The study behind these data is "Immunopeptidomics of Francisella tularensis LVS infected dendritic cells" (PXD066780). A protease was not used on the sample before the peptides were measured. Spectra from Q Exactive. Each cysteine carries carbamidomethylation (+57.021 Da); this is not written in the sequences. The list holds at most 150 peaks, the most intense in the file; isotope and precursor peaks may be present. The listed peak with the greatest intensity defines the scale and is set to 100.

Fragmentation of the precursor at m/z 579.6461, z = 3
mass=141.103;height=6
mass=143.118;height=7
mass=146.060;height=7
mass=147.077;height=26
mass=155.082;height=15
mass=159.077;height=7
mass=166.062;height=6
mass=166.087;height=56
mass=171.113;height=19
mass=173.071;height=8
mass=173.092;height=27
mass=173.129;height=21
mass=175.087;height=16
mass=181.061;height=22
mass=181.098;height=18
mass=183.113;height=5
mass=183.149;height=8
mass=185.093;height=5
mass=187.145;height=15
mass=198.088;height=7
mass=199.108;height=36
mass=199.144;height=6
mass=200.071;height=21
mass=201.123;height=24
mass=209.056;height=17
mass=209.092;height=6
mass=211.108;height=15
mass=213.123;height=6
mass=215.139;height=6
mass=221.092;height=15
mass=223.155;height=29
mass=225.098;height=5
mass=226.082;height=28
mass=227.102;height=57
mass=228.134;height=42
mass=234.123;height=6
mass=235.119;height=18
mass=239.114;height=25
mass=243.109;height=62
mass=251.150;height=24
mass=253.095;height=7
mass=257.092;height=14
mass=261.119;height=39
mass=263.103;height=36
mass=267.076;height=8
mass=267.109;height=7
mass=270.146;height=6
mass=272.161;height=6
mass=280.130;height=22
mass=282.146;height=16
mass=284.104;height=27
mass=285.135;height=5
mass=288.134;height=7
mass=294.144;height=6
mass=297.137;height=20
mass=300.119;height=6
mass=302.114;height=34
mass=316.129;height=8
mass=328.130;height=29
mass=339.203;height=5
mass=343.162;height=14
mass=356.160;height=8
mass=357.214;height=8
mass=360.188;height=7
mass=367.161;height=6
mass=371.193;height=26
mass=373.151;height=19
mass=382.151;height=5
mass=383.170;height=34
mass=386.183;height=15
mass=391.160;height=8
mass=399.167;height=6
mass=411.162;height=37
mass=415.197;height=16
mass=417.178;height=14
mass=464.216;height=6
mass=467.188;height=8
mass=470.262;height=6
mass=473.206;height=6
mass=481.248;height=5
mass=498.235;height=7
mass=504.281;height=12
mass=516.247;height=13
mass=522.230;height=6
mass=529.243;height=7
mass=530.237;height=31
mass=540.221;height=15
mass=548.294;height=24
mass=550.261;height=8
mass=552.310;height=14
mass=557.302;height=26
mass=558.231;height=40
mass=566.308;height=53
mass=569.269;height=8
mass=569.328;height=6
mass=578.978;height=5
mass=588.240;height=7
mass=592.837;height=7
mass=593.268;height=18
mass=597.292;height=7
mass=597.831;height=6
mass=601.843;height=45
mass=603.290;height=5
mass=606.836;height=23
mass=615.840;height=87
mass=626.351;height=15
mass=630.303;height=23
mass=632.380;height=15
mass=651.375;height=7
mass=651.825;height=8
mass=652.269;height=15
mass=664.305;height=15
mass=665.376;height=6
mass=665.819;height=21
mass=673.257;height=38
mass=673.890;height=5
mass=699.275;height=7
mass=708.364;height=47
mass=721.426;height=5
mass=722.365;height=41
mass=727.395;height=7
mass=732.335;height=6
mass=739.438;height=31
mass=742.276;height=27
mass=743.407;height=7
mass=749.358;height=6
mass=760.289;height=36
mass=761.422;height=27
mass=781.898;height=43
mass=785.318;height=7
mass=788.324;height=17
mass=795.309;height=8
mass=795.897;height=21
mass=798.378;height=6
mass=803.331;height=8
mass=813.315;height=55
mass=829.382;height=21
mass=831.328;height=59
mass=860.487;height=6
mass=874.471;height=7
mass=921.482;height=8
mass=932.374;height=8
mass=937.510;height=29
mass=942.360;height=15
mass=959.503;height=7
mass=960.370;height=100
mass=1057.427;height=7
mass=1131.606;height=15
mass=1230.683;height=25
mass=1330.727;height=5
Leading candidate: KVEFKEPTTAVVQNF
Estimated confidence: 99%
Next best: -
Modified residues: none; Elemental formula: C80H125N19O24; Matched intensity: 16%; Bonds covered: 9 of 14; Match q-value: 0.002; Protein: Malonyl CoA-acyl carrier protein transacylase (fabD, A0AAI8FSB1); Protein positions: 218-232; Neutral mass: 1735.916 Da
Fragment matches: 166.09 [y(1)], 263.10 [y(2)-NH3], 280.13 [y(2)], 339.20 [b(3)-H2O], 357.21 [b(3)], 391.16 [y(3)-NH3], 504.28 [b(4)], 557.30 [b(10)-H2O^2], 566.31 [b(10)^2], 606.84 [b(11)-H2O^2], 615.84 [b(11)^2], 632.38 [b(5)], 665.38 [b(12)^2], 743.41 [b(6)-H2O], 761.42 [b(6)], 1131.61 [b(10)], 1230.68 [b(11)]